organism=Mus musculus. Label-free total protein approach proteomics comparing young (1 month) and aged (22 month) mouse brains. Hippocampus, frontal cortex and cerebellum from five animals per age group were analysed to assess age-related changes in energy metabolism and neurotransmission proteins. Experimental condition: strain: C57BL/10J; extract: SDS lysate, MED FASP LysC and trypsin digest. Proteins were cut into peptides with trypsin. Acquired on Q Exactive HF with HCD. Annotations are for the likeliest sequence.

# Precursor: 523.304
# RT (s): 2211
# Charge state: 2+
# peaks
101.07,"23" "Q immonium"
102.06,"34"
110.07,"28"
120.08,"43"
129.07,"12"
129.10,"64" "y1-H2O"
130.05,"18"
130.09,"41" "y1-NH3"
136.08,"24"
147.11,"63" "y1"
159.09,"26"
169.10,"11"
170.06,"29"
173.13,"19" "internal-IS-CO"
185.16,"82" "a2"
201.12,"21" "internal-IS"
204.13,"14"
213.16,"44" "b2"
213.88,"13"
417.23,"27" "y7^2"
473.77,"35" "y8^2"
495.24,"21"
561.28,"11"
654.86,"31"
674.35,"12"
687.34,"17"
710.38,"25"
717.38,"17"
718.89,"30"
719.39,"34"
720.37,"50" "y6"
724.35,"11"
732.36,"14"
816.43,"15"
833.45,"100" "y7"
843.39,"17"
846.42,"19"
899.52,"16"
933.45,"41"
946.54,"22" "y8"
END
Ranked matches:
  VLISRSQDK | confident
PTMs: none
Elemental formula: C44H80N14O15
Matched intensity: 50%
Backbone bonds with an ion: 4 of 8
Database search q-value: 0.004
Neutral mass: 1044.593 Da
Termini: one end was not made by the enzyme